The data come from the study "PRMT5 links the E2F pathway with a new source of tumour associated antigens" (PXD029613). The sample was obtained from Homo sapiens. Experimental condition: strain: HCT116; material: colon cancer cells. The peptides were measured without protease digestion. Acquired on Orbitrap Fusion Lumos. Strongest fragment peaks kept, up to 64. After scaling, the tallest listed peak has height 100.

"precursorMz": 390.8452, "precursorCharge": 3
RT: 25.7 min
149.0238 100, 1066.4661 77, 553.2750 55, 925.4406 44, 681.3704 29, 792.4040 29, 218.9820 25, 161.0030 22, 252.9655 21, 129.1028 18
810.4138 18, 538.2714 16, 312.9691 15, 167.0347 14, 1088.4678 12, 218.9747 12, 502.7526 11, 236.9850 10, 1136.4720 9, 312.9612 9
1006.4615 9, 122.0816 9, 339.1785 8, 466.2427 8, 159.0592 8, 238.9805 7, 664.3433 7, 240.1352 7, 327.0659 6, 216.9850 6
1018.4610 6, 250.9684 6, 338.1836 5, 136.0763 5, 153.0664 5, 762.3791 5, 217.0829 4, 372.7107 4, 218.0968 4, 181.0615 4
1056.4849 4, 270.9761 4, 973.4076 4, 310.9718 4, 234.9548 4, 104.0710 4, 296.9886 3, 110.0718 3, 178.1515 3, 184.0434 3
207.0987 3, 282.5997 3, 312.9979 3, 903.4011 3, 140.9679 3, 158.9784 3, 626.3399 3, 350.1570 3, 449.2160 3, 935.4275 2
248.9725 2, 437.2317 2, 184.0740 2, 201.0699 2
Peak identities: 338.1836 -> y2 +RY, 466.2427 -> y3 +Q, 553.2750 -> y4 +S, 681.3704 -> y5 +K, 810.4138 -> y6 +E, 925.4406 -> y7 +D, 1056.4849 -> y8 +M, 449.2160 -> y3-NH3, 664.3433 -> y5-NH3, 792.4040 -> y6-H2O, 218.0968 -> a2, 136.0763 -> Y immonium
Candidates, best first:
1) NMDEKSQRY 99%
Chemical formula: C47H75N15O18S
Calculated monoisotopic mass: 1169.5135 Da
Bond coverage: 7 of 8
Measured neutral mass: 1169.514 Da